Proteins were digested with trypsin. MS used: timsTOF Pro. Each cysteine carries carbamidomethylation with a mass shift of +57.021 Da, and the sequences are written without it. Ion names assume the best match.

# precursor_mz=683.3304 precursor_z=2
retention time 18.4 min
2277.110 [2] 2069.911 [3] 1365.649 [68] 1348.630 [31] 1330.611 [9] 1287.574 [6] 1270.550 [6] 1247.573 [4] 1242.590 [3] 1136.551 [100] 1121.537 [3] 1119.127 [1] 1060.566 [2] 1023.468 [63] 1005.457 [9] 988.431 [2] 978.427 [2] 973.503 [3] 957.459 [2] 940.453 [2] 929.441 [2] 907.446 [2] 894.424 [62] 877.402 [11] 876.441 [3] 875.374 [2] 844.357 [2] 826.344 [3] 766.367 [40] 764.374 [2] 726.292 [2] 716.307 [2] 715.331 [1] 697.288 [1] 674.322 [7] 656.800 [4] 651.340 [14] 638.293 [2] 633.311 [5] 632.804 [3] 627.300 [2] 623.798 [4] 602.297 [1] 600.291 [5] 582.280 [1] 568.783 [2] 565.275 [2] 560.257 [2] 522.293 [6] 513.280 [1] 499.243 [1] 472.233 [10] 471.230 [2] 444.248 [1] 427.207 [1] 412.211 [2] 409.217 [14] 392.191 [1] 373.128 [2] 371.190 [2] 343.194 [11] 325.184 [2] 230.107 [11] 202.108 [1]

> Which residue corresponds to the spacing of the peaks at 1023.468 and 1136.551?
The gap is 113.083, which matches leucine or isoleucine (L/I), residue mass 113.084.

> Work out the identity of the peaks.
[(230.107, "b2"), (325.184, "b3-18"), (343.194, "b3"), (371.190, "int(QLE)"), (392.191, "y3-17"), (409.217, "y3"), (472.233, "b4"), (499.243, "int(QLEQ)"), (522.293, "y4"), (560.257, "y9-17^2"), (568.783, "y9^2"), (582.280, "b5-18"), (600.291, "b5"), (623.798, "y10-18^2"), (632.804, "y10^2"), (651.340, "y5"), (674.322, "precursor-18^2"), (715.331, "b6"), (766.367, "y6"), (826.344, "b7-18"), (844.357, "b7"), (877.402, "y7-17"), (894.424, "y7"), (957.459, "b8"), (1005.457, "y8-18"), (1023.468, "y8"), (1136.551, "y9"), (1247.573, "y10-17"), (1365.649, "precursor")]

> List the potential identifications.
TQLEQDEIYAR
Confidence in the match: 99%

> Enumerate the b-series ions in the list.
b2, b3, b4, b5, b6, b7 and b8.